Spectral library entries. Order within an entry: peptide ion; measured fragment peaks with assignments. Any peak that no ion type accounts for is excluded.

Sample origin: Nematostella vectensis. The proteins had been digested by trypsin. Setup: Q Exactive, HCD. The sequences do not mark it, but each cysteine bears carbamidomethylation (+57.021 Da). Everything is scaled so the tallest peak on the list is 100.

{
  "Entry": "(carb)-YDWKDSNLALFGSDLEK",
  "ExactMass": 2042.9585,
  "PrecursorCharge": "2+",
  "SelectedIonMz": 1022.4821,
  "peak_list": {"147.113": [19, "y1"], "159.092": [100, "W immonium"], "207.077": [12, "b1"], "258.145": [18, "y2-H2O"], "276.155": [14, "y2"], "315.179": [13, "WK internal"], "322.103": [14, "b2"], "389.239": [23, "y3"], "504.267": [13, "y4"], "591.296": [12, "y5"], "648.319": [57, "y6"], "768.895": [25, "y14++"], "795.388": [66, "y7"], "861.934": [36, "y15++"], "908.473": [37, "y8"], "919.451": [11, "y16++"], "979.510": [47, "y9"], "1013.977": [15, "parent-NH3++"], "1092.590": [19, "y10"], "1206.632": [18, "y11"], "1293.671": [24, "y12"], "1390.691": [6, "y13-H2O"], "1408.695": [63, "y13"], "1536.793": [17, "y14"]}
}
Reliability: probable, 90%

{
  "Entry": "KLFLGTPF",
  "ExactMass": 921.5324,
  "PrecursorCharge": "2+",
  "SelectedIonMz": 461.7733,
  "peak_list": {"70.066": [100, "P immonium"], "74.061": [3, "T immonium"], "84.081": [34, "K-NH3 immonium"], "86.097": [23, "L/I immonium"], "120.081": [17, "F immonium"], "166.086": [5, "y1"], "214.191": [2, "a2"], "233.165": [3, "LF-CO internal"], "261.160": [4, "LF internal"], "263.139": [90, "y2"], "371.244": [3, "b3-H2O"], "389.255": [2, "b3"], "403.197": [2, "y4-H2O"], "419.228": [5, "FLGT internal"], "474.345": [2, "a4"], "502.343": [3, "b4"], "559.362": [2, "b5"], "632.413": [3, "a6"], "642.397": [11, "b6-H2O"], "660.407": [10, "b6"]}
}
Reliability: confident, 98%